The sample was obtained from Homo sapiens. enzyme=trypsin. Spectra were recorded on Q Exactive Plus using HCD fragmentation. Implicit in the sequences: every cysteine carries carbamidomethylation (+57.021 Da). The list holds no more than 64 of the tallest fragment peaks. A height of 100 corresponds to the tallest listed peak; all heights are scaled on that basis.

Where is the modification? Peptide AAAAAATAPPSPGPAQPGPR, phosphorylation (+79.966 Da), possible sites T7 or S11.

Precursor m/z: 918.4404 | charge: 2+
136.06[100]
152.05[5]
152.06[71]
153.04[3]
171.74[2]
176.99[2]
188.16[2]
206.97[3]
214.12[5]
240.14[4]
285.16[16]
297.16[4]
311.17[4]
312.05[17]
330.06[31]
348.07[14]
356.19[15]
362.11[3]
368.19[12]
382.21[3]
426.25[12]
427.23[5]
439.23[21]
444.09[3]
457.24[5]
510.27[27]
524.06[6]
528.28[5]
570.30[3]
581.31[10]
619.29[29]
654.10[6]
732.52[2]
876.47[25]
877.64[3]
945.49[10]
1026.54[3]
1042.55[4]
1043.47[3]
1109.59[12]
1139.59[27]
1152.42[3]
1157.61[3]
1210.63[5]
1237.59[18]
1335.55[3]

b7 at 528.28, y12++ at 619.29 and y10 at 1043.47: consistent with S11, not with T7. The modification sits at S11, so the peptide is AAAAAATAPPS[Phospho]PGPAQPGPR.

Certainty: confident, 99%
Marked peaks: y12++ = 619.29 | b7-H2O = 510.27 | y12-H3PO4 = 1139.59 | y9 = 876.47 | b4 = 285.16 | b5 = 356.19 | y4 = 426.25 | y10-H3PO4 = 945.49 | b8-H2O = 581.31 | b7 = 528.28 | b6 = 427.23 | b3 = 214.12 | y13-H3PO4 = 1210.63 | int PAQ = 297.16 | y11-H3PO4 = 1042.55 | y10 = 1043.47 | y12-H3PO4++ = 570.30 | int PPS[Phospho] = 362.11